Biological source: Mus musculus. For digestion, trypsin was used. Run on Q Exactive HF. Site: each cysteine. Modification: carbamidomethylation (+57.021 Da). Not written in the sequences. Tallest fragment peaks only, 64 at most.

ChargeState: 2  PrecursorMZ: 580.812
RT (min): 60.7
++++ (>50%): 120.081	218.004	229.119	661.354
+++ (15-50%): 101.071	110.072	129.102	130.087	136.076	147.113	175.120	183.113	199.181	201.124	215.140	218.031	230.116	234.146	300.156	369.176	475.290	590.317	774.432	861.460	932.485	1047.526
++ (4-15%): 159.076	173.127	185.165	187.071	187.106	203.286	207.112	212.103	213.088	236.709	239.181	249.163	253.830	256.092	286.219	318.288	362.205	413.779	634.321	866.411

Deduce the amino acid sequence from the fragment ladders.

The neutral mass calculated from the precursor m/z 580.812 and charge 2+ is 1159.609 Da.

Beginning at water plus a proton (19.018), read the y ions from the C-terminus:
y1 147.113: +128.095 = K
y2 234.146: +87.033 = S
y3 362.205: +128.059 = Q
y4 475.290: +113.085 = L/I
y5 590.317: +115.027 = D
y6 661.354: +71.037 = A
y7 774.432: +113.078 = L/I
y8 861.460: +87.028 = S
y? 1047.526: +186.066 = maybe W, or A + D, or E + G; order not shown
Taking the last y ion from MH+ leaves 113.09 = L/I

From a start of one proton (1.007), the b ions read from the N-terminal end:
b2 229.119: +228.112 = maybe D + L/I, or E + V, or M + P; order not shown
b3 300.156: +71.037 = A

The complement of y 1047.526 lies 115.02 from b 229.119: possibly D

So far the sequence reads L<115.02>ASLADLQSK, with masses in place of the unread parts. L = Leu or Ile.

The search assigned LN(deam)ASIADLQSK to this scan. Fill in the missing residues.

The gap of 115.02 is N(deam), calculated 115.027.
The whole peptide comes to 1159.608 Da, against 1159.609 measured.

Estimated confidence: 99%
Ion assignments: 101.071 (imm. Q) | 129.102 (y1-18) | 130.087 (y1-17) | 147.113 (y1) | 201.124 (a2) | 229.119 (b2) | 234.146 (y2) | 300.156 (b3) | 362.205 (y3) | 369.176 (b4-18) | 475.290 (y4) | 590.317 (y5) | 661.354 (y6) | 774.432 (y7) | 861.460 (y8) | 1047.526 (y10)